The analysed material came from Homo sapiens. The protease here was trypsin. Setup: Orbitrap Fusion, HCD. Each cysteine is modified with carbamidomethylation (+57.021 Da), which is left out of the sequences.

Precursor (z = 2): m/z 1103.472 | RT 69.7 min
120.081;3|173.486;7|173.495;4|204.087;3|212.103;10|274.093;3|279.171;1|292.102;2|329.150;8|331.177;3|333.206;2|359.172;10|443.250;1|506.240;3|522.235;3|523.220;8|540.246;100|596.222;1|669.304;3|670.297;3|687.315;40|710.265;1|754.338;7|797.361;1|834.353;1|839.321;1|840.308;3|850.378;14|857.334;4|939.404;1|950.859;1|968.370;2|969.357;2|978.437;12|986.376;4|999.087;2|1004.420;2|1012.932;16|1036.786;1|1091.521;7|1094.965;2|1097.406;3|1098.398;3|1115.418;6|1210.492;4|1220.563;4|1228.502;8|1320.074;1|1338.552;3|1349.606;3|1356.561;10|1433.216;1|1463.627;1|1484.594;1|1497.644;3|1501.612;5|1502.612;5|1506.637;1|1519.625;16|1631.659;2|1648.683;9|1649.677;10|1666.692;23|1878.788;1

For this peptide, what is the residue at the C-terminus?
Tyrosine, Y.

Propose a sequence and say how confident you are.
1) TYSEDNFEELQYFPNFY [0.99]

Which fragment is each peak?
y2 329.150, y4 540.246, y5 687.315, y6 850.378, y7 978.437, y8 1091.521, y9 1220.563, y10 1349.606, b5 596.222, b6 710.265, b7 857.334, b8 986.376, b9 1115.418, b10 1228.502, b11 1356.561, b12 1519.625, b13 1666.692, y4-H2O 522.235, y4-NH3 523.220, b7-H2O 839.321, b7-NH3 840.308, b8-H2O 968.370, b8-NH3 969.357, b9-H2O 1097.406, b9-NH3 1098.398, b10-H2O 1210.492, b11-H2O 1338.552, b12-H2O 1501.612, b13-H2O 1648.683, b13-NH3 1649.677, prec-NH3²⁺ 1094.965, internal-PN 212.103, internal-FPN 359.172, internal-FPNF 506.240, imm F 120.081, b12-H2O 13C 1502.612

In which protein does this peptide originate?
Secretogranin-3 (SCG3, Q8WXD2), residues 265 to 281.

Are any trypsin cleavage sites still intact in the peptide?
No missed sites.